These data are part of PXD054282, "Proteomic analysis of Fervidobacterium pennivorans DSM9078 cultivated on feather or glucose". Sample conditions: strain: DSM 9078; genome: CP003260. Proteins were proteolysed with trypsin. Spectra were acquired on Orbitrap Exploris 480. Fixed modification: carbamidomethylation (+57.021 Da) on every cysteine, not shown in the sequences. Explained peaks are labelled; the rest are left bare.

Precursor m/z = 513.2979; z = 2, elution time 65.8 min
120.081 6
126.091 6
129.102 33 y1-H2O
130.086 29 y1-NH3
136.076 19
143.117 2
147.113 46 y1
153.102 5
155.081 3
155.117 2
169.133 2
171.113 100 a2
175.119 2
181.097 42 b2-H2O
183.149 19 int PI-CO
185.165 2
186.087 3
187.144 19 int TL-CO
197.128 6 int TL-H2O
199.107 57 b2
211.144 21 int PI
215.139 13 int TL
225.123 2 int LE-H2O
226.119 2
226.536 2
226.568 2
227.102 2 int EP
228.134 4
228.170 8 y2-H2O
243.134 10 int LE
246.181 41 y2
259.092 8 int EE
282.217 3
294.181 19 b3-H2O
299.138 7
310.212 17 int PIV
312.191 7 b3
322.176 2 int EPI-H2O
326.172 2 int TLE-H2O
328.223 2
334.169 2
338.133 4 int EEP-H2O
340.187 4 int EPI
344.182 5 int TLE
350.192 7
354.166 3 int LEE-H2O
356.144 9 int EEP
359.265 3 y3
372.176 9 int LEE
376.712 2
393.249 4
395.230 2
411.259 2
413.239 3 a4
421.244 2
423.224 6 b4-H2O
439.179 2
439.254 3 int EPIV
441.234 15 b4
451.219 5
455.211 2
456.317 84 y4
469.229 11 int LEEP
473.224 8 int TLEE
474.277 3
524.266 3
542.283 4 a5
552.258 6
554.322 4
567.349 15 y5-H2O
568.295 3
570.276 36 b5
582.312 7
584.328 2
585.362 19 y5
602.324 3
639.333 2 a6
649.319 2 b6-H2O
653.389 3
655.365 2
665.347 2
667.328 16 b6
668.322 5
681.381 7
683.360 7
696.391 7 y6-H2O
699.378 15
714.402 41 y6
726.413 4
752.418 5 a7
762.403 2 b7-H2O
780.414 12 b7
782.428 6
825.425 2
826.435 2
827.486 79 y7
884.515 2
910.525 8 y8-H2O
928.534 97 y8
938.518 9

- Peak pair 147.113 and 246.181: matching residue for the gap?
  The step is 99.068; valine (V) has residue mass 99.068 and matches it.

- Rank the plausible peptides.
    PTLEEPIVK | almost certain

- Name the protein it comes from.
  Desulfoferrodoxin ferrous iron-binding domain protein (Ferpe_0521, H9UAW6), residues 77 to 85.

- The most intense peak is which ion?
  What appears at m/z 171.113 is a2, namely the first 2 residues (PT), charge 1+, minus CO.

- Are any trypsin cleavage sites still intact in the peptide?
  Zero.

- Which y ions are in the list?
  y1, y2, y3, y4, y5, y6, y7 and y8.